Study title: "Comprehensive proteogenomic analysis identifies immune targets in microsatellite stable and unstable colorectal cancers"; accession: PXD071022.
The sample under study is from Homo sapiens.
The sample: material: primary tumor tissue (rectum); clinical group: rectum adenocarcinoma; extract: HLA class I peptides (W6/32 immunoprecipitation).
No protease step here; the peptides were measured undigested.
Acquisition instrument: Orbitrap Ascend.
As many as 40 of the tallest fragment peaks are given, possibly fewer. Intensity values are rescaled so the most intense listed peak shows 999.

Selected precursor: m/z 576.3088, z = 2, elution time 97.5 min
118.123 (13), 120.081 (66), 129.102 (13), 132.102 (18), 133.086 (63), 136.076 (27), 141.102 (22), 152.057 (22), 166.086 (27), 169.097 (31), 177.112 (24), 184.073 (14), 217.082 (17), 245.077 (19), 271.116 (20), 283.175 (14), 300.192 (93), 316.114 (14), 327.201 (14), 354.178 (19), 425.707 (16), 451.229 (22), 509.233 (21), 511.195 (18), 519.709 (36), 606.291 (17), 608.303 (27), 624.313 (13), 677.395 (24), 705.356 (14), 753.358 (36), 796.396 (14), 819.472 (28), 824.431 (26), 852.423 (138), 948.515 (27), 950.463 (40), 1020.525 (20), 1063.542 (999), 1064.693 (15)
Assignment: FPHELEVPAL (90%)
Mods: none; Formula: C55H82N12O15; Precursor mass error: +0.7 ppm; Explained intensity: 19%; Bonds covered: 4 of 9; Stretches of unproven order: F1-L5, P8-A9
Identified fragments: 120.081 -> imm F, 132.102 -> y1, 300.192 -> y3, 624.313 -> b5, 753.358 -> b6, 824.431 -> a7, 852.423 -> b7, 1020.525 -> b9